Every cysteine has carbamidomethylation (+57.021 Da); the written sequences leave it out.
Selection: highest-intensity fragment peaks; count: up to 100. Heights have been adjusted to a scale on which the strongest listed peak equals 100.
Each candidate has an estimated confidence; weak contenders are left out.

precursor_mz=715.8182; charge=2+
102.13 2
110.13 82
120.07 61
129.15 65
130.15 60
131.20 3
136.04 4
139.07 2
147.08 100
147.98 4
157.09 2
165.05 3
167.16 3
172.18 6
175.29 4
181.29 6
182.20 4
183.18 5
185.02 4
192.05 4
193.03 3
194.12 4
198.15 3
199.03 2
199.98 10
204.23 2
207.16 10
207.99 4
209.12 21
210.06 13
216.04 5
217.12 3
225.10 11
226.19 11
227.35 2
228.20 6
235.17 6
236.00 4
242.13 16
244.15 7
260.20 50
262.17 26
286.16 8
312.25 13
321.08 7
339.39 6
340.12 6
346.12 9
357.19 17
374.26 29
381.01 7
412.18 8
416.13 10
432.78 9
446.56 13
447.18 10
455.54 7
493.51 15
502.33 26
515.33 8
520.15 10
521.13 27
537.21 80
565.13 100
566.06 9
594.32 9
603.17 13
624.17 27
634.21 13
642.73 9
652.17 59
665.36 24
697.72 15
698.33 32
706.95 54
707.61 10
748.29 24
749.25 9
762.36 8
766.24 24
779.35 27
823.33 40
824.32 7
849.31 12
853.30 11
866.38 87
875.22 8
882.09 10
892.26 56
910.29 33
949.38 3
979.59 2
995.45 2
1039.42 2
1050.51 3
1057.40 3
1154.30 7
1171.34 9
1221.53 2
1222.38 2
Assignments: 110.13 [imm. H], 120.07 [imm. F], 129.15 [y1-H2O], 147.08 [y1], 198.15 [a2], 209.12 [b2-NH3], 226.19 [b2], 242.13 [y2-H2O], 260.20 [y2], 357.19 [y3-NH3], 374.26 [y3], 412.18 [b8++], 502.33 [y9++], 521.13 [y4], 537.21 [a5], 565.13 [b5], 566.06 [b5 isotope], 603.17 [y11++], 624.17 [a6], 634.21 [b6-H2O], 642.73 [b12++], 652.17 [b6], 665.36 [y6], 706.95 [p-H2O++], 748.29 [b7-H2O], 762.36 [y7-NH3], 766.24 [b7], 779.35 [y7], 823.33 [b8], 824.32 [b8 isotope], 866.38 [y8], 892.26 [b9-H2O], 910.29 [b9], 1039.42 [b10-H2O], 1057.40 [b10], 1154.30 [b11-NH3], 1171.34 [b11]
Assignment: [-17.0265]-QNSDHSNGSFNLK (confidence 99%)
Molecular formula: C59H87N19O23
Matched intensity: 71%
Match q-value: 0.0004
Precursor neutral mass: 1429.622 Da
Stretches of unproven order: Q1-N2, S3-D4

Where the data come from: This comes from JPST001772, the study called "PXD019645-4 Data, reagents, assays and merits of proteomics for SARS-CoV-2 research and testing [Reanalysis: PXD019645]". Cell lysates digested, fractionated, analysed by LC-MS/MS on an Orbitrap Fusion Lumos. Enzymatic digestion was performed using trypsin. Measurements were performed with Orbitrap Fusion Lumos as the instrument. Fragment masses are of low resolution, good to about 0.5 m/z.